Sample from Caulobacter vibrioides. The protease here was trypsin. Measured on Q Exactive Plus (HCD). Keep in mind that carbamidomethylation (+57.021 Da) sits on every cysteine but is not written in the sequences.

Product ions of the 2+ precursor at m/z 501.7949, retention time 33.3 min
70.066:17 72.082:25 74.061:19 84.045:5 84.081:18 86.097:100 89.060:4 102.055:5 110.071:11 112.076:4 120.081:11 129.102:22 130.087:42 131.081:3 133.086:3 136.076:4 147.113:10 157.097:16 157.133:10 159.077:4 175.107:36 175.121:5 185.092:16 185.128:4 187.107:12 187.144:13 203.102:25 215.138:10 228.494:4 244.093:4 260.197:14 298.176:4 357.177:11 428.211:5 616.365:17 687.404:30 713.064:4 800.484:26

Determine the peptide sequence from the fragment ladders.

Precursor m/z 501.7949 at 2+ works out to 1001.575 Da neutral mass.

Reading from the C-terminal end, the y series starts at water plus a proton (19.018):
y1 147.113: +128.095 = K
y2 260.197: +113.084 = L/I
y? 616.365: +356.168 = a gap (residues unknown)
y? 687.404: +71.039 = A
y? 800.484: +113.080 = L/I
From: last y ion; to: whole peptide (MH+); difference: 202.10 = a mass that would fit T + T

From these steps alone: <202.10>LA<356.168>LK. L is written for L/I.

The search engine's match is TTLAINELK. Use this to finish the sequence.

202.10 = TT (calculated 202.095)
356.168 = INE (calculated 356.170)
The whole peptide comes to 1001.576 Da, against 1001.575 measured.

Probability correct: 99%
Peak labels:
  86.097 immonium L/I
  130.087 y(1)-NH3
  175.107 a(2)
  687.404 y(6)
  800.484 y(7)
  203.102 b(2)
  129.102 y(1)-H2O
  74.061 a(1)
  84.081 immonium K-NH3
  616.365 y(5)
  185.092 b(2)-H2O
  260.197 y(2)
  187.144 TL-CO internal
  357.177 INE internal
  157.133 LA-CO internal
  215.138 TL internal
  147.113 y(1)
  84.045 immonium E-H2O
  102.055 immonium E
  428.211 AINE internal
  298.176 b(3)-H2O
  185.128 LA internal
  244.093 NE internal